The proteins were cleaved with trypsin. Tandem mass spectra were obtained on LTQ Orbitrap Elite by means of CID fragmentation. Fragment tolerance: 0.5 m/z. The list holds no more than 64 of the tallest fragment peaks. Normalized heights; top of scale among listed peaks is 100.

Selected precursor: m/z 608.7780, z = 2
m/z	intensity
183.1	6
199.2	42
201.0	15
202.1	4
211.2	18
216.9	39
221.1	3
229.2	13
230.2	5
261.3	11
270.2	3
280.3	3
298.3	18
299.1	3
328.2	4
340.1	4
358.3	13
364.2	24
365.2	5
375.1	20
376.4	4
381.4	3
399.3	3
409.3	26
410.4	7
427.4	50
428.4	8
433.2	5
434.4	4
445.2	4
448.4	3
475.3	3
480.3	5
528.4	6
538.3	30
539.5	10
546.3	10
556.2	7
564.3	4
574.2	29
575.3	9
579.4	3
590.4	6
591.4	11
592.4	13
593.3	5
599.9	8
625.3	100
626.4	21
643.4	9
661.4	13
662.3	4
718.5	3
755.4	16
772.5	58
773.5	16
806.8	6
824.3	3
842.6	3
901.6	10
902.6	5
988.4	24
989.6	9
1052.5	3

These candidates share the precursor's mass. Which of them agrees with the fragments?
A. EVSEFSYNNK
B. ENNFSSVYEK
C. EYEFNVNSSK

A. The counts of b and y ions that match are 11 for A, 4 for B and 0 for C.

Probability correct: 99%
Annotated peaks: 211.2 (b2-H2O); 229.2 (b2); 261.3 (y2); 298.3 (b3-H2O); 358.3 (y3-NH3); 375.1 (y3); 427.4 (b4-H2O); 428.4 (b4-H2O isotope); 445.2 (b4); 538.3 (y4); 564.3 (a5); 574.2 (b5-H2O); 575.3 (b5-H2O isotope); 592.4 (b5); 593.3 (b5 isotope); 599.9 (precursor-H2O++); 625.3 (y5); 626.4 (y5 isotope); 661.4 (b6-H2O); 662.3 (b6-H2O isotope); 755.4 (y6-NH3); 772.5 (y6); 773.5 (y6 isotope); 824.3 (b7-H2O); 901.6 (y7); 902.6 (y7 isotope); 988.4 (y8); 989.6 (y8 isotope); 1052.5 (b9-H2O)